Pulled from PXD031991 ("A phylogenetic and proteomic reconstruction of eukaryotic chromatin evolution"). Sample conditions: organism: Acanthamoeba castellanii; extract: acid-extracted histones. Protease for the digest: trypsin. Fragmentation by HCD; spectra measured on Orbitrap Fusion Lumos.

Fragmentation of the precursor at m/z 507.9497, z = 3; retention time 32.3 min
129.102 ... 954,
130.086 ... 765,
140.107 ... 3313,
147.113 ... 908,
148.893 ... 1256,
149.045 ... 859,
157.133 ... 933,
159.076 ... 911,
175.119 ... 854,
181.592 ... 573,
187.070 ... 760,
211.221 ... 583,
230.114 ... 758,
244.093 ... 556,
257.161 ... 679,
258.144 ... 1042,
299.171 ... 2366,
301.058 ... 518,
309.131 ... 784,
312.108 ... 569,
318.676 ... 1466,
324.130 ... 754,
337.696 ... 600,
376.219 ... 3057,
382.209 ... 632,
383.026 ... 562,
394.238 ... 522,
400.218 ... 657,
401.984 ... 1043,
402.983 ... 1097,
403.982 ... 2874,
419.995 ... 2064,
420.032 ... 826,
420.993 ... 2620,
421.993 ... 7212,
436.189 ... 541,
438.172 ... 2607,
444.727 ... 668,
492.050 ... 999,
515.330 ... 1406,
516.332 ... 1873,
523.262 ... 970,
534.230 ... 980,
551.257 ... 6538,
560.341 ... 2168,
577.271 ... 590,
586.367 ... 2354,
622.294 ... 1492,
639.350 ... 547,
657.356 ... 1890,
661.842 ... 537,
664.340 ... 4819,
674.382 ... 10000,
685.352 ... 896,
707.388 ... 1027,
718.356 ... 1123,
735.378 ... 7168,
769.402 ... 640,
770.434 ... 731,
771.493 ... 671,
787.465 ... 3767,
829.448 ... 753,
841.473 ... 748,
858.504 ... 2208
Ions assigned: 147.113 = y1 +K; 376.219 = y3 +TQ; 560.341 = y4 +K[+56.0262]; 674.382 = y5 +N; 337.696 = y5++; 787.465 = y6 +I; 394.238 = y6++; 858.504 = y7 +A; 309.131 = b3 +NGH; 438.172 = b4 +E; 551.257 = b5 +L; 664.340 = b6 +L; 735.378 = b7 +A; 129.102 = y1-H2O; 130.086 = y1-NH3; 257.161 = y2-H2O; 258.144 = y2-NH3; 657.356 = y5-NH3; 770.434 = y6-NH3; 841.473 = y7-NH3; 534.230 = b5-NH3; 718.356 = b7-NH3; 523.262 = a5; 707.388 = a7; 230.114 = int. TQ; 299.171 = int. NK[+56.0262]; 324.130 = int. GHE; 382.209 = int. NK[+56.0262]T-H2O; 400.218 = int. NK[+56.0262]T
Likeliest peptide: NGHELLAINK[+56.0262]TQK
Certainty: highly likely, 90%
PTMs: propionylation on K10 | Monoisotopic mass: 1520.8311 Da | Intensity explained: 57% | Backbone bonds with an ion: 9 of 12 | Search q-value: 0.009 | Observed mass: 1520.827 Da | Order not fixed by the main ion series: N1-H3, T11-Q12